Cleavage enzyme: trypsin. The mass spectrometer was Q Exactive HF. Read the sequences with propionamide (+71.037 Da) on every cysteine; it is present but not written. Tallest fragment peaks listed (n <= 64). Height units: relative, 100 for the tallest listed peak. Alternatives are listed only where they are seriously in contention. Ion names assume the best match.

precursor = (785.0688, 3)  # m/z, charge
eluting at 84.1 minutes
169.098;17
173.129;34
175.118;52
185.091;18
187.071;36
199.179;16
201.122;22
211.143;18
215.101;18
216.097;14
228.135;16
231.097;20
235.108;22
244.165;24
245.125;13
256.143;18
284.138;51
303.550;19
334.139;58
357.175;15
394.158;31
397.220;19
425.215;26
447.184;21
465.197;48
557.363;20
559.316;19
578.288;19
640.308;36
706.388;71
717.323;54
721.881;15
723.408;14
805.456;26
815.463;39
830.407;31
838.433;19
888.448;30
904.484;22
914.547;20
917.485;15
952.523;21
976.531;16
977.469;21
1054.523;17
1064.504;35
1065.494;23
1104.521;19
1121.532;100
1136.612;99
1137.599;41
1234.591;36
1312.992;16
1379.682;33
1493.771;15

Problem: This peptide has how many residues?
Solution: 20 amino acid residues.

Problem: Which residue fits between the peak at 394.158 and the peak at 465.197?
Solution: The match is alanine (A): gap 71.039, residue mass 71.037.

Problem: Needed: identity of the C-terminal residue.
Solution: Arginine [R].

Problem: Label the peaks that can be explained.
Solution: 175.118 (y1), 231.097 (b2), 357.175 (internal LNE), 394.158 (b3), 397.220 (internal IPW), 447.184 (b4-18), 465.197 (b4), 559.316 (y5), 578.288 (b5), 640.308 (internal PWLNE), 706.388 (y6), 805.456 (y7), 888.448 (y15^2), 952.523 (y8), 1136.612 (y10), 1379.682 (y12)

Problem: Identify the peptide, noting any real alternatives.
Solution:
1. TEYAIPWLNEPSFVFADVVR (very strong, 99%)
Probable co-eluting peptide: DAFLGSFLYEYSR, charge 2, m/z 784.37; its peaks: 187.071 (b2), 334.139 (b3), 425.215 (y3), 717.323 (y5), 830.407 (y6), 977.469 (y7), 1064.504 (y8)